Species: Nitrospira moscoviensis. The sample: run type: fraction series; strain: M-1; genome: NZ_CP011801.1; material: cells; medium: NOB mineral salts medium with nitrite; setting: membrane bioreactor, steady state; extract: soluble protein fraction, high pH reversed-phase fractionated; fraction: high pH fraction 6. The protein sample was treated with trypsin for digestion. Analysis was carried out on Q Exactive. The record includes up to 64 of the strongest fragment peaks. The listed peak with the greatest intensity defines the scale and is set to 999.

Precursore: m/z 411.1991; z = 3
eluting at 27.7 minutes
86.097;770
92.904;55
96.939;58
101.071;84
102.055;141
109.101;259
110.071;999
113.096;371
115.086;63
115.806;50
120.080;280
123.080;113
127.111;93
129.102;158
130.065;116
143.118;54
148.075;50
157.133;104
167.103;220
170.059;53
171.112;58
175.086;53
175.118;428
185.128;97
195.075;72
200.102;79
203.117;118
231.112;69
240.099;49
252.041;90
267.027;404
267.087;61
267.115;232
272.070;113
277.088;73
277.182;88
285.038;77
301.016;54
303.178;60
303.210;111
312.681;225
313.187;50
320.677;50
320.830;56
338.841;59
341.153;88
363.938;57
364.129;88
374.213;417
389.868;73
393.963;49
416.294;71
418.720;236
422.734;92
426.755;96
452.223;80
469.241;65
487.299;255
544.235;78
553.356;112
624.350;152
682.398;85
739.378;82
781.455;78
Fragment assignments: 175.118 is y1 +R, 303.178 is y2 +Q, 374.213 is y3 +A, 487.299 is y4 +L, 624.350 is y5 +H, 312.681 is y5²⁺, 739.378 is y6 +D, 418.720 is y7²⁺ +P, 469.241 is y8²⁺ +T, 231.112 is b2-CH4SO, 544.235 is b5-CH4SO, 267.115 is a2, 389.868 is p-CH4SO³⁺, 157.133 is internal-LA-CO, 185.128 is internal-LA, 200.102 is internal-AQ, 313.187 is internal-LAQ, 86.097 is imm(L/I), 101.071 is imm(Q), 110.071 is imm(H), 120.080 is imm(F)
Best match: M[Oxidation]FTPDHLAQR (0.99)
Elemental formula: C53H82N16O16S | Error: -4.9 ppm | Matched intensity: 53% | Cleavages seen: 8 of 9 | From protein: Metal-dependent carboxypeptidase (NITMOv2_0918, A0A0K2G9S9) | Residues: 476-485 | Organism: Nitrospira moscoviensis | Observed mass: 1230.575 Da | Order not shown by the fragments: M1-F2